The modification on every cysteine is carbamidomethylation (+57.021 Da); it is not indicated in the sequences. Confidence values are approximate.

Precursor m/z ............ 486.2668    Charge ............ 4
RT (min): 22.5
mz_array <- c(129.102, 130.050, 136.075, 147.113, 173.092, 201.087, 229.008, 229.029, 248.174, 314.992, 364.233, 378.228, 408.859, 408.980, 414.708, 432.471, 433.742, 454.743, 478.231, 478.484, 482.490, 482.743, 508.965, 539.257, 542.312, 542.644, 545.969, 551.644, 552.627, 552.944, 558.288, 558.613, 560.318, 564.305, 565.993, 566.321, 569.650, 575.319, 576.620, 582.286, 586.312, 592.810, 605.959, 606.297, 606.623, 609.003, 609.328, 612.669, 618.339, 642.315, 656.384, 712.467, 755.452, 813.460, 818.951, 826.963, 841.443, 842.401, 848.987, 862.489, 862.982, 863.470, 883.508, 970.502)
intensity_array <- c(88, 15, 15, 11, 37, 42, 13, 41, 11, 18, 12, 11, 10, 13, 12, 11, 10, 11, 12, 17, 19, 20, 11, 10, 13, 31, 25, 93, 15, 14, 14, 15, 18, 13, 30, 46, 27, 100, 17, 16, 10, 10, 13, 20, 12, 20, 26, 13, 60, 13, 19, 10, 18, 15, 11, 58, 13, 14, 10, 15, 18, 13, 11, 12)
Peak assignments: b6 at 656.384; b7 at 755.452; b7++ at 378.228; b8 at 883.508; b15++ at 826.963; b15+++ at 551.644; b16++ at 862.489; b16+++ at 575.319; b17+++ at 618.339; y2-H2O at 201.087; b8-NH3++ at 433.742
Peptide candidates:
* KARTAQVQKDARIGEAEA (prob. 90%)
Molecular formula: C80H140N28O28
Mass error: -0.6 ppm
Backbone bonds with an ion: 6 of 17
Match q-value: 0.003
Protein: Flotillin-1 (FLOT1, O75955)

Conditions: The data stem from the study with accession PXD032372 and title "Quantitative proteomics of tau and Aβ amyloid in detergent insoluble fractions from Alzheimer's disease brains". The specimen is from Homo sapiens. Sample conditions: material: frontal cortex; clinical group: Alzheimer's disease. Protease: Lys-N. Mass spectrometer: Orbitrap Eclipse. Fragmentation method: HCD.